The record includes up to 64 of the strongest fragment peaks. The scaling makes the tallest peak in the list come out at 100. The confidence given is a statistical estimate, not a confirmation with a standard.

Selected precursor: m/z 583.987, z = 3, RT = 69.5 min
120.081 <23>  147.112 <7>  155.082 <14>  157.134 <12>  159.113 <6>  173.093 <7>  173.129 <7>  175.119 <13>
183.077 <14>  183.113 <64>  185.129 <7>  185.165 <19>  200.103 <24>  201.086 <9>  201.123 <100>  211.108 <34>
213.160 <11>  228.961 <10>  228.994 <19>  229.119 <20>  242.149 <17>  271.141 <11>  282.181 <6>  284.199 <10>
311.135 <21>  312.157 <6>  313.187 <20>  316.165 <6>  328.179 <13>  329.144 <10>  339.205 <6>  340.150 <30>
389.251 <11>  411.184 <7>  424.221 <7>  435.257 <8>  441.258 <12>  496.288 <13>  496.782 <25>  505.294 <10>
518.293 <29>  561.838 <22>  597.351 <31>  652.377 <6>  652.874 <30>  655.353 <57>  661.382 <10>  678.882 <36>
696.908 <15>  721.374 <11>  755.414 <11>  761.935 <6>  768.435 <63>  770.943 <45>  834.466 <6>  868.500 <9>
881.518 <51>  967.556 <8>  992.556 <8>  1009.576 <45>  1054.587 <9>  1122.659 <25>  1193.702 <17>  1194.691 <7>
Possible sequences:
#1 EVEAQALQIIHELTR (very high)
Formula: C76H128N22O25
Share of listed intensity explained: 69%
Bonds covered: 12 of 14
Explained peaks: {"157.134": "int. AL-CO", "173.093": "int. EA-CO", "175.119": "y1", "183.077": "int. EA-H2O", "185.129": "int. AL", "200.103": "int. AQ", "201.086": "int. EA", "201.123": "a2", "211.108": "b2-H2O", "229.119": "b2", "242.149": "int. LQ", "271.141": "int. AQA", "311.135": "int. EAQ-H2O", "313.187": "int. QAL", "328.179": "y5^2", "329.144": "int. EAQ", "340.150": "b3-H2O", "389.251": "y3", "411.184": "b4-H2O", "441.258": "y7^2", "496.288": "y8-H2O^2", "496.782": "y8-NH3^2", "505.294": "y8^2", "518.293": "y4", "561.838": "y9^2", "597.351": "y10^2", "652.377": "y11-H2O^2", "652.874": "y11-NH3^2", "655.353": "y5", "661.382": "y11^2", "696.908": "y12^2", "768.435": "y6", "881.518": "y7", "992.556": "y8-NH3", "1009.576": "y8", "1122.659": "y9", "1193.702": "y10"}

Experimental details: The sample: organism: Metallosphaera javensis and Candidatus Micrarchaeota ARM-1; material: whole cells; treatment: co-culture with symbiont ARM-1. Peptides were produced with trypsin as the protease. Acquired on Orbitrap Exploris 480 with HCD.